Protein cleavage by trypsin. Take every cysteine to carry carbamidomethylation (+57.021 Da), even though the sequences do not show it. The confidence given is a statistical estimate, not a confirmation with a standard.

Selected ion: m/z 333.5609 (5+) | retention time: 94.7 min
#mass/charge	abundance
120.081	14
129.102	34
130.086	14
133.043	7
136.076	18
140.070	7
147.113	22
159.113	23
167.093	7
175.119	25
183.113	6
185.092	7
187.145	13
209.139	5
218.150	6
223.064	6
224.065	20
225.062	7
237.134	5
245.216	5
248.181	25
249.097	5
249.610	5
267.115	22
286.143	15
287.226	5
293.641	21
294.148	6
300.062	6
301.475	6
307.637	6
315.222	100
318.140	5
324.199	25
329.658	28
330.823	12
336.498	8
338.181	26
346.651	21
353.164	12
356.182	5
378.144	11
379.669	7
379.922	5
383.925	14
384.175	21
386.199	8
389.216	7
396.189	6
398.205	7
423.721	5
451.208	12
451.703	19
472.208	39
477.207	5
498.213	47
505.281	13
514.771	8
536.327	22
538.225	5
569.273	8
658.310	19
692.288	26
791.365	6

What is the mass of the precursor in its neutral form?
It is 1662.768 Da, since (m/z − 1.00728) × 5 gives that value.

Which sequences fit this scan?
IEEHVHQVGHCYR
Probability: 99%

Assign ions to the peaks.
  133.043 imm. C(cam)
  136.076 imm. Y
  175.119 y1+
  249.610 y3++
  318.140 y4++
  338.181 y2+
  346.651 y5++
  396.189 y6++
  451.703 y7-NH3++
  498.213 y3+
  692.288 y5+
  791.365 y6+

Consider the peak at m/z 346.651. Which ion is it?
m/z 346.651, ion y5++, the last 5 residues (GHCYR), charge 2+.

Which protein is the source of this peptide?
Valine--tRNA ligase (valS, Q9ZK61, Helicobacter pylori), residues 338 to 350.

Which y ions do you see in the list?
y1, y2, y3, y4, y5 and y6.

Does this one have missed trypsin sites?
Count: 0.